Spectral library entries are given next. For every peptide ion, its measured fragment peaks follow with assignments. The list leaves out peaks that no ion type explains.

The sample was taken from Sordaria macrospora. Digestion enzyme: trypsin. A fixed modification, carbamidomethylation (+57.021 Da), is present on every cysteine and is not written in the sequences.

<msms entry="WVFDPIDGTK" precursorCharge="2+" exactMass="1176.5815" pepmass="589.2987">
<masses>84.081 86.097 120.081 129.102 130.086 147.113 159.092 183.149 211.144 248.159 258.160 286.155 287.172 305.182 315.675 326.171 383.194 402.199 420.208 441.195 484.239 533.293 612.336 630.346 727.360 745.372 874.429 892.442 991.511 1013.480</masses>
<heights>25 163 119 76 20 55 333 44 23 13 914 187 11 200 12 97 23 13 139 11 26 10 91 1000 12 142 25 618 122 12</heights>
<ann>"immonium K-NH3" "immonium L/I" "immonium F" "y1-H2O" "y1-NH3" "y1" "immonium W" "int(PI-CO)" "int(PI)" "y2" "a2" "b2" "y3-H2O" "y3" "y6^2" "int(DPI)" "int(PIDG)" "y4-H2O" "y4" "int(DPID)" "int(PIDGT)" "y5" "y6-H2O" "y6" "y7-H2O" "y7" "y8-H2O" "y8" "y9" "b9-H2O"</ann>
</msms>
Posterior probability: 99%

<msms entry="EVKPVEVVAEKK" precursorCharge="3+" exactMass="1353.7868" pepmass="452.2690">
<masses>102.055 129.102 130.086 143.118 147.113 169.133 171.112 171.149 197.128 199.144 201.087 201.123 211.107 229.118 238.147 240.134 257.197 258.145 275.207 287.681 300.156 325.223 326.170 329.181 332.685 337.216 339.202 386.239 404.250 425.239 436.256 446.266 454.266 475.287 499.796 535.323 553.334 556.344 563.844 574.355 664.366 673.423 682.376 763.435 781.451 784.456 802.463 998.585</masses>
<heights>306 953 55 31 123 112 61 94 63 47 39 132 39 51 58 196 71 73 401 160 52 49 144 61 54 50 50 124 106 94 156 82 124 1000 67 524 164 38 64 839 633 312 315 397 128 29 110 58</heights>
<ann>"a1" "y1-H2O" "y1-NH3" "int(VA-CO)" "y1" "int(PV-CO)" "int(VA)" "int(VV-CO)" "int(PV)" "int(VV)" "int(AE)" "a2" "b2-H2O" "b2" "y4^2" "int(EK-H2O)" "y2-H2O" "int(EK)" "y2" "y5^2" "int(VAE)" "int(VKP)" "int(PVE)" "int(AEK)" "b6-H2O^2" "y6^2" "b3-H2O" "y3-H2O" "y3" "int(PVEV)" "b4-H2O" "parent-H2O^3" "b4" "y4" "y9^2" "b5-H2O" "b5" "y5-H2O" "y10^2" "y5" "b6-H2O" "y6" "b6" "b7-H2O" "b7" "y7-H2O" "y7" "y9"</ann>
</msms>
Posterior probability: 99%

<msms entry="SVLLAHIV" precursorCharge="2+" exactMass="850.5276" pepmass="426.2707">
<masses>60.045 72.081 86.097 110.071 159.113 181.108 187.107 199.180 209.102 223.155 227.175 251.150 300.191 322.187 368.230 435.270 439.265 552.352 665.436</masses>
<heights>28 107 332 111 1000 21 309 63 117 32 24 62 44 220 111 275 109 90 114</heights>
<ann>"a1" "immonium V" "immonium L/I" "immonium H" "a2" "int(AH-CO)" "b2" "int(LL-CO)" "int(AH)" "int(HI-CO)" "int(LL)" "int(HI)" "b3" "int(LAH)" "y3" "int(LLAH)" "y4" "y5" "y6"</ann>
</msms>
Posterior probability: 95%

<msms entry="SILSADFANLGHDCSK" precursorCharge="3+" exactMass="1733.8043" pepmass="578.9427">
<masses>129.103 130.087 141.065 147.113 159.077 173.129 183.112 186.087 187.070 191.118 201.123 219.113 234.144 235.108 263.103 274.103 314.208 333.156 334.141 387.188 394.175 421.174 509.204 646.261 703.283 711.302 798.359 816.361 913.384 930.410 984.413 1001.447 1148.520</masses>
<heights>35 12 10 26 38 1000 47 14 14 11 376 24 38 44 39 135 17 16 47 50 62 21 96 109 358 16 15 142 30 192 18 181 83</heights>
<ann>"y1-H2O" "y1-NH3" "int(SA-H2O)" "y1" "int(SA)" "a2" "b2-H2O" "int(AN)" "int(AD)" "int(FA-CO)" "b2" "int(FA)" "y2" "int(DF-CO)" "int(DF)" "int(SAD)" "b3" "int(FAN)" "int(ADF)" "int(LSAD)" "y3" "int(SADF)" "y4" "y5" "y6" "y13^2" "y7-H2O" "y7" "y8-NH3" "y8" "y9-NH3" "y9" "y10"</ann>
</msms>
Posterior probability: 99%

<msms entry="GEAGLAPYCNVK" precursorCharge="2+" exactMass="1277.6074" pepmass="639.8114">
<masses>102.055 129.103 130.086 143.118 147.113 157.134 159.076 171.112 183.077 185.129 187.071 201.088 240.097 242.149 246.182 258.109 313.186 315.129 360.224 390.688 400.220 410.203 421.155 426.208 428.214 481.239 520.257 535.196 634.264 683.319 763.337 780.371 851.409 964.487 1021.510 1092.546</masses>
<heights>42 125 56 44 91 374 113 58 40 110 281 39 45 161 66 160 47 87 45 98 129 55 63 39 50 42 124 94 119 70 62 1000 606 65 151 50</heights>
<ann>"immonium E" "y1-H2O" "y1-NH3" "int(GL-CO)" "y1" "int(LA-CO)" "a2" "int(GL)" "int(EA-H2O)" "int(LA)" "b2" "int(EA)" "b3-H2O" "int(AGL)" "y2" "b3" "int(AGLA)" "b4" "y3" "y6^2" "a5" "b5-H2O" "int(PYC)" "y7^2" "b5" "b6-H2O" "y4" "int(PYCN)" "int(PYCNV)" "y5" "y6-NH3" "y6" "y7" "y8" "y9" "y10"</ann>
</msms>
Posterior probability: 99%